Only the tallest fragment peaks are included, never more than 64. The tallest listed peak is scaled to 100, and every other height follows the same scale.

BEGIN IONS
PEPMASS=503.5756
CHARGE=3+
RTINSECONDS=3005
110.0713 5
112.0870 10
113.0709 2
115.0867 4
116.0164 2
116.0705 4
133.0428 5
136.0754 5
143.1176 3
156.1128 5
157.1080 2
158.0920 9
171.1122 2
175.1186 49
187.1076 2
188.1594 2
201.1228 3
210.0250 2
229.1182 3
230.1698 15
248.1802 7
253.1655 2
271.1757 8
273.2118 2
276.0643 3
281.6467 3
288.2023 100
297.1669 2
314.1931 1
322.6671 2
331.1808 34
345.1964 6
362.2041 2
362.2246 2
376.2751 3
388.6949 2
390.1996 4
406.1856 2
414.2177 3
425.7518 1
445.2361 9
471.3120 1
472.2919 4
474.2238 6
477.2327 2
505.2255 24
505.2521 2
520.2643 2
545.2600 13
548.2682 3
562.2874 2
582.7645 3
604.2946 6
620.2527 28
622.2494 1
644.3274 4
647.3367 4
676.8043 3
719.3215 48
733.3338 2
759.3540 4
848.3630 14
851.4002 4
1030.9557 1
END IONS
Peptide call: (+229.16)-DC(+57.02)DLDVAC(+57.02)RR (99%)
Chemical formula: C56[13C]4H102N19[15N]O21S2 | Theoretical neutral mass: 1507.7074 Da | Intensity explained: 51% | Backbone bonds with an ion: 7 of 9
Ion assignments:
ion	m/z
immonium R-NH3	112.0870
immonium C(cam)	133.0428
internal-VA-CO	143.1176
y1-H2O	157.1080
y1-NH3	158.0920
internal-VA	171.1122
y1	175.1186
internal-DL-CO	201.1228
internal-DL	229.1182
whole tag	230.1698
internal-C(+57.02)D	276.0643
y4²⁺	281.6467
y2-NH3	314.1931
y5-NH3²⁺	322.6671
y5²⁺	331.1808
b1	345.1964
y6²⁺	388.6949
y7²⁺	445.2361
y3-NH3	474.2238
a2	477.2327
b2	505.2255
y4-NH3	545.2600
y4	562.2874
y9²⁺	582.7645
b3	620.2527
y5-NH3	644.3274
b4	733.3338
y6-NH3	759.3540
b5	848.3630

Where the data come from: The sample derives from Mus musculus. Sample details: material: primary lung fibroblasts; tmt channels: control, hypoosmotic, hyperosmotic, low temperature, high temperature (duplicates) mixed in one run. Protease for the digest: trypsin. These are HCD spectra acquired on Q Exactive.